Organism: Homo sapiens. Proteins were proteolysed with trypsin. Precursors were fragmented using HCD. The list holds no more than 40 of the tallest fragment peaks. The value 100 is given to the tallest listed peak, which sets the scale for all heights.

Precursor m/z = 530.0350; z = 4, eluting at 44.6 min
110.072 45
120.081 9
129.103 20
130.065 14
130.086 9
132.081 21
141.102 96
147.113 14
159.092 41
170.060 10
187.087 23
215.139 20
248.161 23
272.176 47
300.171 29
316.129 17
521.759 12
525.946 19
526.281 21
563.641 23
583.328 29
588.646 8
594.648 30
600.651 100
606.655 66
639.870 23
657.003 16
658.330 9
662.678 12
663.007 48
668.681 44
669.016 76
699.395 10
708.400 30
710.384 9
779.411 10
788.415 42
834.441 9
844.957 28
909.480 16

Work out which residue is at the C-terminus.
Lysine, K.

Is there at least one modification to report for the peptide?
Yes: carbamidomethylation on C5.

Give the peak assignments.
[(147.11, "y1 +K"), (248.16, "y2 +T"), (710.38, "y6"), (583.33, "y9^2+ +WLR"), (639.87, "y10^2+ +L"), (708.40, "y11^2+ +H"), (788.42, "y12^2+ +C[Carbamidomethyl]"), (525.95, "y12^3+"), (844.96, "y13^2+ +L"), (563.64, "y13^3+"), (909.48, "y14^2+ +E"), (606.66, "y14^3+"), (668.68, "y15^3+ +W"), (300.17, "b2 +LW"), (129.10, "y1-H2O"), (130.09, "y1-NH3"), (699.40, "y11-H2O^2+"), (779.41, "y12-H2O^2+"), (272.18, "a2"), (316.13, "int. WE"), (110.07, "imm(H)"), (159.09, "imm(W)"), (526.28, "y12^3+ isotope"), (669.02, "y15^3+ isotope")]

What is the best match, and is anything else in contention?
1. LWELC[Carbamidomethyl]HLWLRPEVHTK	99%

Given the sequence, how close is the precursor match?
Error in ppm: +3.2 (calculated m/z 530.0333).

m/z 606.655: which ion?
What appears at m/z 606.655 is y14^3+, namely the last 14 residues (ELCHLWLRPEVHTK), charge 3+.